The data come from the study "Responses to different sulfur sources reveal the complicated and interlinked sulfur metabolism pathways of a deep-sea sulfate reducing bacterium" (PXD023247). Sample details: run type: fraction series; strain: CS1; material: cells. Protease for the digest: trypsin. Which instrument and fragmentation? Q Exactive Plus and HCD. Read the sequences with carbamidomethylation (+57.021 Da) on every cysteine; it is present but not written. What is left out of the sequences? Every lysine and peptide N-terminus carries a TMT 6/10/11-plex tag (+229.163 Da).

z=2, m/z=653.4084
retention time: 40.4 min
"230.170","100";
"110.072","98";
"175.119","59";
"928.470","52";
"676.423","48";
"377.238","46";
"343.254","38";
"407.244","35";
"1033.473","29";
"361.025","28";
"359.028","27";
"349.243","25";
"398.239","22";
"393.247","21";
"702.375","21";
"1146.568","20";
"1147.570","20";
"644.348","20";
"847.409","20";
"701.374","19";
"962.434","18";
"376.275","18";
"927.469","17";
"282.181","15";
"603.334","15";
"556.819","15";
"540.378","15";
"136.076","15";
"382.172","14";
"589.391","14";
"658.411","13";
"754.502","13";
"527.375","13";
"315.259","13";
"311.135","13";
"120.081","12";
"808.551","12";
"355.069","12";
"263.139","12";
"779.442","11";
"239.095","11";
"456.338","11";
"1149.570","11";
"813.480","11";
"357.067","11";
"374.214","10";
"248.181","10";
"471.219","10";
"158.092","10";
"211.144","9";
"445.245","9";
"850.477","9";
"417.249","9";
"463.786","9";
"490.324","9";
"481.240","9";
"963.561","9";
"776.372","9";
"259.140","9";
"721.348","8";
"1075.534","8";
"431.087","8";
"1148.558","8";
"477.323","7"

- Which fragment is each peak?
  - 158.092: y1-17
- 175.119: y1
- 230.170: cleaved tag
- 315.259: a1
- 343.254: b1
- 456.338: b2
- 481.240: y4-17
- 527.375: b3
- 779.442: y7
- 808.551: b6
- 850.477: y8
- 963.561: y9

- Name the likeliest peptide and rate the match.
  LIAPALPPER
Estimated confidence: 99%

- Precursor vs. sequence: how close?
  The calculated m/z comes out at 653.4082, for an error of +0.3 ppm.

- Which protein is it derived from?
  asparagine synthase (glutamine-hydrolyzing) (asnB, A0ABX6NIH2), residues 458 to 467.

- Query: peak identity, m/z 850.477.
  Peak at m/z 850.477, assigned y8: the last 8 residues (APALPPER), charge 1+.

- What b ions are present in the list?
  b1, b2, b3 and b6.